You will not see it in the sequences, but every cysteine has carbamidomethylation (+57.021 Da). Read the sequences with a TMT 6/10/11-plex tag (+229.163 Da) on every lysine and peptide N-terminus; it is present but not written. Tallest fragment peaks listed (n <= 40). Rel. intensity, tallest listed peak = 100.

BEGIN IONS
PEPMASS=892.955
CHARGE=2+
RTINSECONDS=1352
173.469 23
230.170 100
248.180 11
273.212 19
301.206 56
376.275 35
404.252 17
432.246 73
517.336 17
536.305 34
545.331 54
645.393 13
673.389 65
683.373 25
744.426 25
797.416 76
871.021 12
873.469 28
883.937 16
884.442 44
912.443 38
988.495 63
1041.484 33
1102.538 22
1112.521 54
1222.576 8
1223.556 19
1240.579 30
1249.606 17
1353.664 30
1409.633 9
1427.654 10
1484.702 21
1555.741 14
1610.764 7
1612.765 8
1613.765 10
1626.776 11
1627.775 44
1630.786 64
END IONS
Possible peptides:
  AMLQAEDNFCK - 0.99
Calculated monoisotopic mass: 1783.9003 Da | Explained intensity: 82% | Bonds covered: 10 of 10 | Protein: Dipeptidyl peptidase 3 (CTHT_0009590, G0S0D1) | Residues whose order the peaks leave open: none
Fragment ions: 376.275 [y1 +K], 536.305 [y2 +C], 683.373 [y3 +F], 797.416 [y4 +N], 912.443 [y5 +D], 1041.484 [y6 +E], 1112.521 [y7 +A], 1240.579 [y8 +Q], 1353.664 [y9 +L], 1484.702 [y10 +M], 301.206 [b1 +A], 432.246 [b2 +M], 545.331 [b3 +L], 673.389 [b4 +Q], 744.426 [b5 +A], 873.469 [b6 +E], 988.495 [b7 +D], 1102.538 [b8 +N], 1249.606 [b9 +F], 1409.633 [b10 +C], 1222.576 [y8-H2O], 1223.556 [y8-NH3], 273.212 [a1], 404.252 [a2], 517.336 [a3], 645.393 [a4], 884.442 [parent-NH3++], 230.170 [whole tag]

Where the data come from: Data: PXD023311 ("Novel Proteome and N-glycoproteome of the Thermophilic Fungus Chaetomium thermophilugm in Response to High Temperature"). Sample origin: Thermochaetoides thermophila. Sample conditions: strain: CGMCC 3.17990; material: mycelium; medium: CCM medium; time: 3 days growth; temperature: 30, 50 and 55 °C mixed in one TMT set; fraction: 17. The proteins had been digested by trypsin. Spectra were acquired by HCD fragmentation; the instrument was Q Exactive Plus.